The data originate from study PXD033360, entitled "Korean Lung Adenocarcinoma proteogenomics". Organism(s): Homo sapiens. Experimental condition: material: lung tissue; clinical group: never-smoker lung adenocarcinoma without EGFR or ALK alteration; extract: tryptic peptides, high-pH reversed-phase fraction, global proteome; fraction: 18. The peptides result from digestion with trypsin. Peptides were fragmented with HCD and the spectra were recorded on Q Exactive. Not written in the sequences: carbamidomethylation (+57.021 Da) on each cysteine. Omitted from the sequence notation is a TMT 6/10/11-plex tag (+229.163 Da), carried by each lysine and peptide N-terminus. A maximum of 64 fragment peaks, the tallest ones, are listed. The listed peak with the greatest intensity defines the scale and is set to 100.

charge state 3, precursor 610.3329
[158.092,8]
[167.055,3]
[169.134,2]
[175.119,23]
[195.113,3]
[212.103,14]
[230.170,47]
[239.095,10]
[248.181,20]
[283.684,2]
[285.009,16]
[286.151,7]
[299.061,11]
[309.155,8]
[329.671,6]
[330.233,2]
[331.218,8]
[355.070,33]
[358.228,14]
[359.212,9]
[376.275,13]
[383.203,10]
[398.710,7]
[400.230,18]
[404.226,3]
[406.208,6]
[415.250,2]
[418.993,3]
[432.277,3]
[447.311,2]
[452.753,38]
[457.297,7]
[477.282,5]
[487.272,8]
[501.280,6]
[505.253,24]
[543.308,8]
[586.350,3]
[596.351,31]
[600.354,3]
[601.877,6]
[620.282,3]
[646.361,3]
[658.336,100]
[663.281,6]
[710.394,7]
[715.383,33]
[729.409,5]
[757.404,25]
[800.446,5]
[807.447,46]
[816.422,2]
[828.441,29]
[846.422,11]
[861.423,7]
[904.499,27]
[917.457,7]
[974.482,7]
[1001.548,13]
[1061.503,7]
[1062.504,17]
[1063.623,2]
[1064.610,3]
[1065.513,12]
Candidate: QGQDVAPPPNPVPQR
Confidence in the match: almost certain
PTMs: only the fixed ones
Chemical formula: C77[13C]4H130N23[15N]O24
Calculated monoisotopic mass: 1827.9794 Da
Precursor mass error: -1.4 ppm
Bonds covered: 12 of 14
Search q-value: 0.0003
From protein: Isoform 2 of Microtubule-associated protein RP/EB family member 3 (MAPRE3, Q9UPY8-2)
Measured neutral mass: 1827.977 Da
Order not shown by the fragments: P11-V12, P13-Q14
Fragment assignments: 658.336 -> b4+; 230.170 -> tag ion; 807.447 -> y7+; 452.753 -> y8++; 596.351 -> y5+; 828.441 -> b6+; 904.499 -> y8+; 757.404 -> b5+; 175.119 -> y1+; 400.230 -> y3+; 212.103 -> int. PN; 358.228 -> b1+; 1001.548 -> y9+; 383.203 -> y3-NH3+; 543.308 -> b3+; 158.092 -> y1-NH3+; 309.155 -> int. PPN; 286.151 -> y2-NH3+; 710.394 -> y6+; 406.208 -> int. PPPN; 501.280 -> y9++; 800.446 -> a6+; 729.409 -> a5+; 195.113 -> int. PP; 404.226 -> y7++; 330.233 -> a1+; 415.250 -> b2+